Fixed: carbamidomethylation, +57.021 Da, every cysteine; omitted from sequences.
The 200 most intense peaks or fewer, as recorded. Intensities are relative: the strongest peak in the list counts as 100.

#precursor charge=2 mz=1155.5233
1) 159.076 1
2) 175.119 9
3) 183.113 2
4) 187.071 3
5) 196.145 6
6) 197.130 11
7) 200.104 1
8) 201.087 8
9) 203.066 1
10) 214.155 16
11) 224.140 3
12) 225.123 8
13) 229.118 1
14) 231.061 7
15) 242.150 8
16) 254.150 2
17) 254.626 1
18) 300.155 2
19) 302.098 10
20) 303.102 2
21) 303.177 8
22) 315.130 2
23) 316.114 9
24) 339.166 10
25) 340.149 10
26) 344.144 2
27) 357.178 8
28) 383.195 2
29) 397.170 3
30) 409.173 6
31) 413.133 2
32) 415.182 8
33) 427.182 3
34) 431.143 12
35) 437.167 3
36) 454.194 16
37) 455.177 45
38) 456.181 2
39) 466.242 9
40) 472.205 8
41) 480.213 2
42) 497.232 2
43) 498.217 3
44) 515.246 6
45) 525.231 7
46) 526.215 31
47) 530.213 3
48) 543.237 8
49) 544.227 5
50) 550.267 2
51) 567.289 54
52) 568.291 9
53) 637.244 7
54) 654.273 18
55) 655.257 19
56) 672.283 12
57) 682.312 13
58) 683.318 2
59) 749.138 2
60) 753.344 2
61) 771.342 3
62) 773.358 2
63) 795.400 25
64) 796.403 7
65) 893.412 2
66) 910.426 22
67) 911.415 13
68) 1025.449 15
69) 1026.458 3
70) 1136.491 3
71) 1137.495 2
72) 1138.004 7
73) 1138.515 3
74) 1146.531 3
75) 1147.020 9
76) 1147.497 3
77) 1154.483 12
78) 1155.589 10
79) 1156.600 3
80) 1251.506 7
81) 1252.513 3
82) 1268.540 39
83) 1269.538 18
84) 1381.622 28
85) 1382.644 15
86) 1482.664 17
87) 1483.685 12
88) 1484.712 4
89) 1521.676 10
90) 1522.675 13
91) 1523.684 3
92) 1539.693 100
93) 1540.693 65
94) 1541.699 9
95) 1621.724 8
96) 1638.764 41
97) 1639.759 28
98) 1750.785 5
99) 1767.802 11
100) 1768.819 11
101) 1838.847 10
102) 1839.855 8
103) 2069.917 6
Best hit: QLDDAEVGTLNEDDLDTYQR, 99%
Chemical formula: C95H148N26O41; Calculated mass: 2309.0295 Da; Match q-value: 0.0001; Taxon: Phaeocystis antarctica; Neutral mass: 2309.032 Da; Order not shown by the fragments: Q1-L2, N11-E12
What each peak is:
mz,ion
159.08,internal-GT
175.12,y1
187.07,internal-DA
201.09,internal-AE
203.07,internal-DD-CO
214.16,a2
224.14,b2-H2O
225.12,b2-NH3
229.12,internal-LD
231.06,internal-DD
242.15,b2
300.16,internal-AEV
302.10,internal-DDA
303.10,internal-DDA isotope
303.18,y2
316.11,internal-DAE
339.17,b3-H2O
340.15,b3-NH3
344.14,internal-LDD
357.18,b3
415.18,internal-LDDA
431.14,internal-DDAE
454.19,b4-H2O
455.18,b4-NH3
456.18,b4-NH3 isotope
466.24,y3
472.21,b4
515.25,a5
525.23,b5-H2O
526.22,b5-NH3
543.24,b5
550.27,y4-NH3
567.29,y4
568.29,y4 isotope
654.27,b6-H2O
655.26,b6-NH3
672.28,b6
682.31,y5
683.32,y5 isotope
753.34,b7-H2O
771.34,b7
795.40,y6
796.40,y6 isotope
910.43,y7
911.42,b9-H2O
1025.45,y8
1026.46,y8 isotope
1136.49,y9-H2O
1137.50,y9-H2O isotope
1146.53,prec-H2O++
1147.02,prec-NH3++
1251.51,y10-NH3
1252.51,y10-NH3 isotope
1268.54,y10
1269.54,y10 isotope
1381.62,y11
1482.66,y12
1521.68,y13-H2O
1522.68,y13-NH3
1523.68,y13-NH3 isotope
1539.69,y13
1540.69,y13 isotope
1541.70,y13 2nd isotope
1621.72,y14-NH3
1638.76,y14
1639.76,y14 isotope
1750.79,y15-NH3
1767.80,y15
1768.82,y15 isotope
1838.85,y16
1839.86,y16 isotope

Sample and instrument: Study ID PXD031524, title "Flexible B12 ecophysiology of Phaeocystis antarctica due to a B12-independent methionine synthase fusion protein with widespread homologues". The biological material was derived from Phaeocystis antarctica. Protease: trypsin. Instrument: Q Exactive.